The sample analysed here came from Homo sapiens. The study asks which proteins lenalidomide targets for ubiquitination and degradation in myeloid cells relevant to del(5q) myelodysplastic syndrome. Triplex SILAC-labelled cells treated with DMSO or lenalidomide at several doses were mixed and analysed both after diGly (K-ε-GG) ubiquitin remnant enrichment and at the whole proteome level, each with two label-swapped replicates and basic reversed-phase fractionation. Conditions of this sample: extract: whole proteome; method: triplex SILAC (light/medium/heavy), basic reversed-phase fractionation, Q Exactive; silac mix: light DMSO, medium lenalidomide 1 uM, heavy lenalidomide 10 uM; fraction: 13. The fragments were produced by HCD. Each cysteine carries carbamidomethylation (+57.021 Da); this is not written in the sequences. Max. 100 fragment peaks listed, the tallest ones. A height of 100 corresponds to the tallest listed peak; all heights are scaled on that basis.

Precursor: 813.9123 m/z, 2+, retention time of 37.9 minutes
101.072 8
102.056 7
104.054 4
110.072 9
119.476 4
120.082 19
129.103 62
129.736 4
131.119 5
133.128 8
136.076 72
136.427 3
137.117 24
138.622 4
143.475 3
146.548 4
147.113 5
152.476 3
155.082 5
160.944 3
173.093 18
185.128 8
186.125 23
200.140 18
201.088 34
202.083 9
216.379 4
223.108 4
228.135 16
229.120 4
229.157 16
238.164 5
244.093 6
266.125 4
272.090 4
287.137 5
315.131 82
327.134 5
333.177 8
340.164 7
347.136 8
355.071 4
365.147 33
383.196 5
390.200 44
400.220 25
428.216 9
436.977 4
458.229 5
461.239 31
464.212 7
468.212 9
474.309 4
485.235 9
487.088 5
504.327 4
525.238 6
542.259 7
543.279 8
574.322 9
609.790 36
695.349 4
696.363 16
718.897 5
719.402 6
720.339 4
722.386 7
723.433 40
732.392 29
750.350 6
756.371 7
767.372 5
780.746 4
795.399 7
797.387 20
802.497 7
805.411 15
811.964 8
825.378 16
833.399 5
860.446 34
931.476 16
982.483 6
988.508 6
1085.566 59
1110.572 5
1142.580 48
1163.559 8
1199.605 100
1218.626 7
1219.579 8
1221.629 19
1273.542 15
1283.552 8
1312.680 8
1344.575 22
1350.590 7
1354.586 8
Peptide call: AENLGGPGAGAGTLAGKDA
ID confidence: 99%
Chemical formula: C67H111N21O26; Theoretical neutral mass: 1625.8009 Da; Matched intensity: 50%; Bond coverage: 13 of 18; Source protein: Zinc finger protein 865 (ZNF865, P0CJ78); Precursor neutral mass: 1625.810 Da; Residues the ladder does not order: A1-E2, G10-A11, G12-T13, K17-A19
Matched peaks: 102.056 imm. E | 155.082 int(GP) | 173.093 a2+ | 185.128 int(LA) | 186.125 int(GK) | 200.140 int(NL-CO) | 201.088 b2+ | 228.135 int(NL) | 244.093 int(EN) | 287.137 a3+ | 315.131 b3+ | 333.177 y3+ | 390.200 y4+ | 400.220 a4+ | 428.216 b4+ | 461.239 y5+ | 468.212 b5-NH3+ | 485.235 b5+ | 525.238 b6-NH3+ | 542.259 b6+ | 543.279 y13++ | 574.322 y6+ | 732.392 y8+ | 750.350 b9-NH3+ | 767.372 b9+ | 860.446 y10+ | 931.476 y11+ | 988.508 y12+ | 1085.566 y13+ | 1142.580 y14+ | 1199.605 y15+ | 1312.680 y16+